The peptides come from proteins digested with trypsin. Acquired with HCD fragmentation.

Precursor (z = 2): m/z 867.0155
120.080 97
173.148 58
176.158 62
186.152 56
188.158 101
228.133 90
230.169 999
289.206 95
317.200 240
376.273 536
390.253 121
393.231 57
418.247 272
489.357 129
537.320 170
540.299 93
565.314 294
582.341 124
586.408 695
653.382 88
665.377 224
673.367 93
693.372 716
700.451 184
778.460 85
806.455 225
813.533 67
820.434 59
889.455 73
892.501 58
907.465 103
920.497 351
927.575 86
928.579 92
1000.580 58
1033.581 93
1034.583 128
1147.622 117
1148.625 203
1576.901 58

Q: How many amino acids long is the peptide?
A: 11 residues long.

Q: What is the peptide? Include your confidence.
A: [TMT6plex]-STFQINLNPLK[TMT6plex] [firm]

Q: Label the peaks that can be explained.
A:
376.27,y1 +K[TMT6plex]
489.36,y2 +L
586.41,y3 +P
700.45,y4 +N
813.53,y5 +L
927.58,y6 +N
317.20,b1 +[TMT6plex]-S
418.25,b2 +T
565.31,b3 +F
693.37,b4 +Q
806.46,b5 +I
920.50,b6 +N
1033.58,b7 +L
1147.62,b8 +N
289.21,a1
390.25,a2
537.32,a3
665.38,a4
778.46,a5
892.50,a6
228.13,int(IN)
120.08,imm. F
230.17,tag ion
928.58,y6 isotope

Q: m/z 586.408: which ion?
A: The peak at m/z 586.408 is the ion y3, which here means the last 3 residues (PLK), charge 1+.

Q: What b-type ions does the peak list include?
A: b1, b2, b3, b4, b5, b6, b7 and b8.